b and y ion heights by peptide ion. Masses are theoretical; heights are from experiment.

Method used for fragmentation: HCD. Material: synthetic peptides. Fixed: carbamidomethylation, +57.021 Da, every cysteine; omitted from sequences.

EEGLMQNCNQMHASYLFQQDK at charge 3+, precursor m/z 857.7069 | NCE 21
259.092/10.81 = b(2)
316.114/8.11 = b(3)
390.198/2.70 = y(3)
429.198/10.81 = b(4)
518.257/2.70 = y(4)
560.238/5.40 = b(5)
618.804/5.40 = y(10) 2+
684.324/5.40 = y(11) 2+
736.789/10.81 = b(12) 2+
778.409/2.70 = y(6)
805.375/13.51 = y(13) 2+
885.390/32.42 = y(14) 2+
942.412/75.68 = y(15) 2+
1006.441/78.37 = y(16) 2+
1071.961/100.00 = y(17) 2+
1099.542/5.40 = y(9)
1128.503/5.40 = y(18) 2+
1157.014/40.55 = y(19) 2+

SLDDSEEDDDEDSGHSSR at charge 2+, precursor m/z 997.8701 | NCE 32
175.119/22.00 = y(1)
201.123/54.00 = b(2)
262.151/35.01 = y(2)
316.150/27.00 = b(3)
349.183/85.01 = y(3)
431.177/28.00 = b(4)
486.242/37.99 = y(4)
518.209/16.00 = b(5)
543.263/31.01 = y(5)
630.295/91.02 = y(6)
745.322/43.99 = y(7)
776.294/12.00 = b(7)
782.785/31.01 = y(14) 2+
840.299/16.00 = y(15) 2+
874.365/52.00 = y(8)
897.812/28.00 = y(16) 2+
989.392/100.00 = y(9)
1104.419/52.98 = y(10)
1219.446/81.01 = y(11)
1348.488/75.98 = y(12)
1477.531/31.01 = y(13)
1564.563/21.00 = y(14)
1794.617/13.00 = y(16)

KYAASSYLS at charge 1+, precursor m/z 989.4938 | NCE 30
363.203/39.99 = b(3)
434.240/49.00 = b(4)
521.272/46.00 = b(5)
608.304/47.00 = b(6)
771.367/96.00 = b(7)
884.451/100.00 = b(8)